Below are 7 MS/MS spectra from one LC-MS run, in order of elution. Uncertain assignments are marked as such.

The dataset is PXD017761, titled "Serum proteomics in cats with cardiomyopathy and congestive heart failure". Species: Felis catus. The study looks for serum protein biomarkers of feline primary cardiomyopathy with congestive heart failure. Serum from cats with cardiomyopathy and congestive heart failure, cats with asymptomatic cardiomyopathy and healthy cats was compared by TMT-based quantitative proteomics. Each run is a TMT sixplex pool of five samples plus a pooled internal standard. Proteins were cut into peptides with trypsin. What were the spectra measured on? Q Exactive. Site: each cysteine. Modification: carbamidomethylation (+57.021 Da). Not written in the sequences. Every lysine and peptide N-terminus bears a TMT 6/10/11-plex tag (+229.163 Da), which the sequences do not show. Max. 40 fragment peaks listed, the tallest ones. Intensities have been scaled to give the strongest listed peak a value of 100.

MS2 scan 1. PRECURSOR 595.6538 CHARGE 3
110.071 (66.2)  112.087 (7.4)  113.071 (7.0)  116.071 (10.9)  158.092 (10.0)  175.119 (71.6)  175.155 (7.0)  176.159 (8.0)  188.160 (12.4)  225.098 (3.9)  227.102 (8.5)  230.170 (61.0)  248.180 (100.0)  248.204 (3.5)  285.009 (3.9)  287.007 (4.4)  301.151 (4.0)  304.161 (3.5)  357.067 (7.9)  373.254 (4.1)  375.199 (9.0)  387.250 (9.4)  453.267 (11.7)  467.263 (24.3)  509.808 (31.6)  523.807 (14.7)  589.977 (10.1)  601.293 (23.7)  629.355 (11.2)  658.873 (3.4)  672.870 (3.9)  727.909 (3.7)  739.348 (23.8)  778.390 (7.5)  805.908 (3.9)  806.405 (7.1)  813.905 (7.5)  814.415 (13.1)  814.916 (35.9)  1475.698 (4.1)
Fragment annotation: 175.119 -> y1+ +R | 304.161 -> y2+ +E | 739.348 -> y6+ | 387.250 -> b3++ +GKE | 467.263 -> b4++ +C | 523.807 -> b5++ +I | 629.355 -> b7++ +PN | 672.870 -> b8++ +S | 158.092 -> y1-NH3+ | 589.977 -> p-NH3+++ | 110.071 -> Imm-H | 112.087 -> Imm-R-NH3 | 230.170 -> whole tag
Top candidate: GKECIPNSHER, confident
Error: -0.5 ppm | Precursor neutral mass: 1783.940 Da | Order not fixed by the main ion series: G1-E3, P6-N7

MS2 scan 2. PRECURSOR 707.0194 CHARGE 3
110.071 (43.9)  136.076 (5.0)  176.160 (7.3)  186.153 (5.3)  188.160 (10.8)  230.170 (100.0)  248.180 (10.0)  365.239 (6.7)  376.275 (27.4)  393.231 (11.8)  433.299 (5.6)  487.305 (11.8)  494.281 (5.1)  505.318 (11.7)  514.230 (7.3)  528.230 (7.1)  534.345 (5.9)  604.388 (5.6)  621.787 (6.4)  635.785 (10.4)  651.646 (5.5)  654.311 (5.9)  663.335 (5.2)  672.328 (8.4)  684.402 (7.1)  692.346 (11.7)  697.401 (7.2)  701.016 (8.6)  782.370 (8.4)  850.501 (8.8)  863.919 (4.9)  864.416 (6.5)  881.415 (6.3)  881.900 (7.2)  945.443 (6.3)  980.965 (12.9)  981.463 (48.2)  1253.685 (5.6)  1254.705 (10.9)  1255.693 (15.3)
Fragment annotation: 376.275 -> y1+ +K | 505.318 -> y2+ +E | 604.388 -> y3+ +V | 863.919 -> y13++ | 393.231 -> b1+ +Y | 494.281 -> b2+ +T | 654.311 -> b3+ +C | 782.370 -> b4+ +Q | 635.785 -> b8++ | 487.305 -> y2-H2O+ | 864.416 -> b5-NH3+ | 365.239 -> a1+ | 701.016 -> p-H2O+++ | 110.071 -> Imm-H | 136.076 -> Imm-Y | 230.170 -> whole tag
Top candidate: YTCQVTHEGSTVEK, carrying a sodium ion in place of a proton (+21.982 Da) at an undetermined site, fairly confident
Precursor neutral mass: 2118.036 Da

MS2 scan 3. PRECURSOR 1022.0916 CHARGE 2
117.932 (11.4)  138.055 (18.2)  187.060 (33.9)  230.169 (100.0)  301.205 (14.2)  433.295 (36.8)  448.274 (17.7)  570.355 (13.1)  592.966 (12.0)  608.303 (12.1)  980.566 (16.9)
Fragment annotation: 433.295 -> y2+ +GK | 570.355 -> y3+ +H | 980.566 -> y7+ | 301.205 -> b1+ +A | 448.274 -> b2+ +F | 608.303 -> b3+ +C | 230.169 -> whole tag
Top candidate: AFCPKPEIAHGK via the M+1 peak, confident
Precursor neutral mass: 2042.169 Da (M+1 peak) | Order not fixed by the main ion series: P4-K5, P6-A9, G11-K12

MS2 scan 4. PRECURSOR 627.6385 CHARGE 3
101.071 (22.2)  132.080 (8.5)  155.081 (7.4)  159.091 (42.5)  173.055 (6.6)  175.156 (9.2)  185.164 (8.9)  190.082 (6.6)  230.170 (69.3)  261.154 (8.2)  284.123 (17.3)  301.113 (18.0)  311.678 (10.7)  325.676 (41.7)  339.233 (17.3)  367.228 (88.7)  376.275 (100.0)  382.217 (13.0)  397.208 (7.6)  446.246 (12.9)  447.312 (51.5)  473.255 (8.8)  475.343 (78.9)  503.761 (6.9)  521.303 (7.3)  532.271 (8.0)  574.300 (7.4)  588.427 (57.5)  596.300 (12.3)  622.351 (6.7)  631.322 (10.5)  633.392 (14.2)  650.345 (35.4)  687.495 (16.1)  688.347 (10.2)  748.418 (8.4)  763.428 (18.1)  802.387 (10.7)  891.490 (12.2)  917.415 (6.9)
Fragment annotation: 376.275 -> y1+ +K | 447.312 -> y2+ +A | 633.392 -> y3+ +W | 748.418 -> y4+ +D | 473.255 -> b2+ +EN | 574.300 -> b3+ +T | 631.322 -> b4+ +G | 688.347 -> b5+ +G | 802.387 -> b6+ +N | 917.415 -> b7+ +N[Deamidated] | 159.091 -> Imm-W | 230.170 -> whole tag
Top candidate: ENTGGNN[Deamidated]SEDWAK, fairly confident
Error: -0.9 ppm | Precursor neutral mass: 1879.894 Da | Order not fixed by the main ion series: E1-N2, S8-E9

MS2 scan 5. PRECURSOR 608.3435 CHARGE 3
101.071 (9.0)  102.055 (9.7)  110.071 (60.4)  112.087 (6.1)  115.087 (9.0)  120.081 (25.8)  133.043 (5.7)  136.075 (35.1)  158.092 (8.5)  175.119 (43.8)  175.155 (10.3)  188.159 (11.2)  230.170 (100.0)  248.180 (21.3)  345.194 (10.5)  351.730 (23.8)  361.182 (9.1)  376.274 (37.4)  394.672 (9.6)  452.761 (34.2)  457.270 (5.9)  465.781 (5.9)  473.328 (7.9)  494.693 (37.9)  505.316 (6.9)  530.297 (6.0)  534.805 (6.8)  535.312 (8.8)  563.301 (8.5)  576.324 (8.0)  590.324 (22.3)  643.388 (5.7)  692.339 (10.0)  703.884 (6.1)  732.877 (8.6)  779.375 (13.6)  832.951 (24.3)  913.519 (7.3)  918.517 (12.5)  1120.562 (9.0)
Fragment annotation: 376.274 -> y1+ +K | 465.781 -> y6++ | 703.884 -> y10++ | 345.194 -> b1+ +D | 563.301 -> b3+ +AF | 692.339 -> b4+ +E | 779.375 -> b5+ +S | 913.519 -> y6-NH3+ | 457.270 -> y6-NH3++ | 535.312 -> a3+ | 102.055 -> Imm-E | 112.087 -> Imm-R-NH3 | 120.081 -> Imm-F | 230.170 -> whole tag
Top candidate: DAFESIPEATRK via the M+1 peak, confident
Precursor neutral mass: 1822.009 Da (M+1 peak) | Order not fixed by the main ion series: P7-R11

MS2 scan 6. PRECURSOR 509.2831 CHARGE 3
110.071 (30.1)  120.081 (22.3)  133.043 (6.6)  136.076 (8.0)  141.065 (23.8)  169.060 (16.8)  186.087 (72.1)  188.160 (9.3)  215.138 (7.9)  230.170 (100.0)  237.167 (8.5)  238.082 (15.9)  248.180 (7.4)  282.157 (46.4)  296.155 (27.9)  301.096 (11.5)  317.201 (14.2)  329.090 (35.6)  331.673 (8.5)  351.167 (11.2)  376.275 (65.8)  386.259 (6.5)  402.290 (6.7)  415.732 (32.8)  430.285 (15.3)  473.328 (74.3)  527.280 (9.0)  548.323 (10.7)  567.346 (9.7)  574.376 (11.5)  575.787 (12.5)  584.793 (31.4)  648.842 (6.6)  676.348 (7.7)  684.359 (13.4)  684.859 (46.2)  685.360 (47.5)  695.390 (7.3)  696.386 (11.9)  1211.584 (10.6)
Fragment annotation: no ion series assigned
Top candidate: unassigned
Precursor neutral mass: 1524.827 Da

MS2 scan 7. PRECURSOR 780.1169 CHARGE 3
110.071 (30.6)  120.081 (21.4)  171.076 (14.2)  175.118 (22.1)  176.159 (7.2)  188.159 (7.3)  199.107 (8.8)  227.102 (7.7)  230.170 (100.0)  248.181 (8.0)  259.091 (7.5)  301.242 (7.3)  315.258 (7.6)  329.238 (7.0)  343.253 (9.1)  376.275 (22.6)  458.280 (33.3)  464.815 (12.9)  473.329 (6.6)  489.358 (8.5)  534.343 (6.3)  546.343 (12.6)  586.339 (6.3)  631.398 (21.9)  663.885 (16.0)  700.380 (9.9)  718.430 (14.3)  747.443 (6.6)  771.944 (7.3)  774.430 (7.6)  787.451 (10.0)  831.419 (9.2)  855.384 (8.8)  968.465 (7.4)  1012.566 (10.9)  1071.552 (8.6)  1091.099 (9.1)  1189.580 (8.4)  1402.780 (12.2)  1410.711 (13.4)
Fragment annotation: 175.118 -> y1+ +R | 1012.566 -> y8+ | 1410.711 -> y12+ | 329.238 -> b1+ +V | 458.280 -> b2+ +E | 464.815 -> b4++ +LK | 663.885 -> b8++ | 301.242 -> a1+ | 774.430 -> p-NH3+++ | 110.071 -> Imm-H | 120.081 -> Imm-F | 230.170 -> whole tag
Top candidate: VELKPGEDLNVNFHLR, tentative
Precursor neutral mass: 2337.329 Da